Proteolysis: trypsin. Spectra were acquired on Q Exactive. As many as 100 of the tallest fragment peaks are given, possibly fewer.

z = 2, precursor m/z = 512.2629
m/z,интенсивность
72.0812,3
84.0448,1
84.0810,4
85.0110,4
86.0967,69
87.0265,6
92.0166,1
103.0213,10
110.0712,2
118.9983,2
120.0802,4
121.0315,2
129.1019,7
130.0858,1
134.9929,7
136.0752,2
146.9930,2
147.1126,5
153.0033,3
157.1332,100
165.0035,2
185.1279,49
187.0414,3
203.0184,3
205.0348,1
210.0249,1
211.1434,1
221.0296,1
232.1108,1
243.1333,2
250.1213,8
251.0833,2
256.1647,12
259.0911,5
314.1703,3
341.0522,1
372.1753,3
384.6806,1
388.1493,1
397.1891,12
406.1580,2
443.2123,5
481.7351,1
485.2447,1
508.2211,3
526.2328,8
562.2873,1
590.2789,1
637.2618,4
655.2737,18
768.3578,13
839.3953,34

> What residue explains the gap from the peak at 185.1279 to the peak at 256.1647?
They sit 71.0368 apart, and that matches alanine (A) (residue mass 71.0371).

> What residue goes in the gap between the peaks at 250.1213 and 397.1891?
It works out to 147.0678, which fits phenylalanine (F) (residue mass 147.0684).

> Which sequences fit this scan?
ALAIEEFCK [99%]

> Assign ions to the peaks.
{"E-H2O immonium": 84.04, "K-NH3 immonium": 84.08, "L/I immonium": 86.10, "F immonium": 120.08, "y1-H2O": 129.10, "y1-NH3": 130.09, "y1": 147.11, "a2": 157.13, "b2": 185.13, "y2-H2O": 232.11, "internal IE": 243.13, "y2": 250.12, "internal FC": 251.08, "b3": 256.16, "internal EE": 259.09, "internal AIE": 314.17, "internal IEE": 372.18, "y6++": 384.68, "internal EEF-H2O": 388.15, "y3": 397.19, "internal EEF": 406.16, "internal AIEE": 443.21, "y4-H2O": 508.22, "y4": 526.23, "y5-H2O": 637.26, "y5": 655.27, "y6": 768.36, "y7": 839.40}

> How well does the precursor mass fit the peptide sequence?
Calculated m/z 512.2626 implies an error of +0.6 ppm.

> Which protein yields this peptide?
Palmitoyl-protein thioesterase ABHD10, mitochondrial (ABHD10, Q9NUJ1, Homo sapiens), residues 93 to 101.

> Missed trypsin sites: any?
Missed cleavages: none.